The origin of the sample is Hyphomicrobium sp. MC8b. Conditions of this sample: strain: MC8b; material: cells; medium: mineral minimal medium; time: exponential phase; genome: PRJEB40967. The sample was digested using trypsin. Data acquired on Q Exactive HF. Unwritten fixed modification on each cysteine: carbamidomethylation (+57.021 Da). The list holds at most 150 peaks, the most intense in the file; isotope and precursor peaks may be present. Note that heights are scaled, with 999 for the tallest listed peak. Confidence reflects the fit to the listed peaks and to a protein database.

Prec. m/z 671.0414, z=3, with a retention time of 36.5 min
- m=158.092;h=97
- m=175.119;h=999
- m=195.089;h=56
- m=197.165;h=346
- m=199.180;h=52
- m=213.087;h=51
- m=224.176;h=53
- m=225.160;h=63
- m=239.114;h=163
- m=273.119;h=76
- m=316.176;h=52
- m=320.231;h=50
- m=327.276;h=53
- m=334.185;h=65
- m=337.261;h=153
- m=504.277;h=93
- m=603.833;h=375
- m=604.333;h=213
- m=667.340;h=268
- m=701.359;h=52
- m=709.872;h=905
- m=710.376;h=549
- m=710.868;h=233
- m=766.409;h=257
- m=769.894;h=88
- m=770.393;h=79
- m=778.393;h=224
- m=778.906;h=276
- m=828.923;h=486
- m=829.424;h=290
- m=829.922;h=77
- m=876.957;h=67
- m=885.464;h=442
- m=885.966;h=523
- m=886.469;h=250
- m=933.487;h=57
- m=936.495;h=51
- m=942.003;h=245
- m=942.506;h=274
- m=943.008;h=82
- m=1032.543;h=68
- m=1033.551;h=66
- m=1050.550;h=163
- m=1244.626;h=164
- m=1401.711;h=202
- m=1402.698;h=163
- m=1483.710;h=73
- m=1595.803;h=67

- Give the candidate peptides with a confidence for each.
  1. KLLTHPDRNGIVYTLDR (very high)

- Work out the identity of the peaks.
  175.119: y1 | 709.872: y12^2 | 710.376: y12^2 isotope | 885.966: y15^2 isotope | 828.923: y14^2 | 885.464: y15^2 | 603.833: y10^2 | 829.424: y14^2 isotope | 942.506: y16^2 isotope | 667.340: y5 | 766.409: y6 | 886.469: y15^2 2nd isotope | 942.003: y16^2 | 778.393: y13^2 | 604.333: y10^2 isotope | 1401.711: y12-NH3 | 239.114: internal TH | 1050.550: y9 | 337.261: b3-H2O | 158.092: y1-NH3 | 504.277: y4 | 769.894: y13-NH3^2 | 943.008: y16^2 2nd isotope | 770.393: y13-NH3^2 isotope | 829.922: y14^2 2nd isotope | 273.119: y2-NH3 | 1032.543: y9-H2O | 876.957: y15-NH3^2 | 1033.551: y9-H2O isotope | 225.160: b2-NH3 | 933.487: y16-NH3^2 | 224.176: b2-H2O | 327.276: a3 | 701.359: y12-NH3^2 | 213.087: internal PD

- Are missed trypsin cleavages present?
  Uncut after K1 and R8; total 2.

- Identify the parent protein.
  Methanol dehydrogenase (Cytochrome) large subunit apoprotein (SAMN04488557_2193, A0A1I7NHC5, Hyphomicrobium facile), residues 356 to 372 (shared; other genes: 1).